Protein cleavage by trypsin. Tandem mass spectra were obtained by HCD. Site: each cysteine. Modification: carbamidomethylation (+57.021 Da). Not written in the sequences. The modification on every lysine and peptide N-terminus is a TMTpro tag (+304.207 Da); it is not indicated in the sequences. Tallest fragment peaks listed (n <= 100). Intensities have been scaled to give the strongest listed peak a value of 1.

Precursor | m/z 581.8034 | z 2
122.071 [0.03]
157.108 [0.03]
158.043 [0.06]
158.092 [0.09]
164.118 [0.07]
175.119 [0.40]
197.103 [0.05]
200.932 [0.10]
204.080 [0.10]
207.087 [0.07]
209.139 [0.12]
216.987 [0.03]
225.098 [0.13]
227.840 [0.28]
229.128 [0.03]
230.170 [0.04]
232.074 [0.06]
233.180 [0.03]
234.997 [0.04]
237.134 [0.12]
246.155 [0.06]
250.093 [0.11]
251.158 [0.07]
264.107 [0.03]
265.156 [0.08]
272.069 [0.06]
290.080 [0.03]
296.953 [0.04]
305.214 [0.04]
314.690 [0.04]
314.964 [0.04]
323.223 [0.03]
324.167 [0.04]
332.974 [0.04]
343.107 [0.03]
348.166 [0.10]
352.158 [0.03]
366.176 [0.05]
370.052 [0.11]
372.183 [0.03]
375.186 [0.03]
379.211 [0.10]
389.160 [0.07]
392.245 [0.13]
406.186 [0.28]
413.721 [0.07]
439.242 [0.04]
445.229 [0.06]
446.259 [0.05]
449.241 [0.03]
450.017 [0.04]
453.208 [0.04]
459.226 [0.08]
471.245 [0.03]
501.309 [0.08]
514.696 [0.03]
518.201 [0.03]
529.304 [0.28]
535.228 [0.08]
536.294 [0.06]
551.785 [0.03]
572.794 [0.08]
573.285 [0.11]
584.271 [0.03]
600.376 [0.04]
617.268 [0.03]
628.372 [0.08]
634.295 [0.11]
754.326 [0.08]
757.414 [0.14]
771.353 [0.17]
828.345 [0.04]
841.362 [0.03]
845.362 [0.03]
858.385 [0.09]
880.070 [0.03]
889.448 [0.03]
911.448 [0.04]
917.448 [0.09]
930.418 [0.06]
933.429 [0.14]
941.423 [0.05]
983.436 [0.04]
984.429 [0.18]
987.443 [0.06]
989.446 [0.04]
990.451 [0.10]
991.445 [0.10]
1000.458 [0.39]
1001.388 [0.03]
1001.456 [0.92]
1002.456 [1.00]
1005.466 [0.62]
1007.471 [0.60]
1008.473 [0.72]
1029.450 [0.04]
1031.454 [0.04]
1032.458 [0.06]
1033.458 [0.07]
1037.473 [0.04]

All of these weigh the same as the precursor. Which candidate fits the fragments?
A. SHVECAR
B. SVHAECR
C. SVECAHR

Answer: A
Tally of matched b and y ions: 13 for A, 5 for B and 3 for C.

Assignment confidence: 99%
Interpreted peaks:
* 157.108 = y1-H2O
* 158.092 = y1-NH3
* 175.119 = y1
* 229.128 = y2-NH3
* 246.155 = y2
* 305.214 = tag ion
* 348.166 = internal HVE-H2O
* 366.176 = internal HVE
* 379.211 = b4²⁺
* 389.160 = y3-NH3
* 392.245 = b1
* 406.186 = y3
* 459.226 = b5²⁺
* 501.309 = a2
* 518.201 = y4-NH3
* 529.304 = b2
* 535.228 = y4
* 572.794 = precursor-H2O²⁺
* 573.285 = precursor-NH3²⁺
* 600.376 = a3
* 617.268 = y5-NH3
* 628.372 = b3
* 634.295 = y5
* 754.326 = y6-NH3
* 757.414 = b4
* 771.353 = y6
* 889.448 = a5
* 917.448 = b5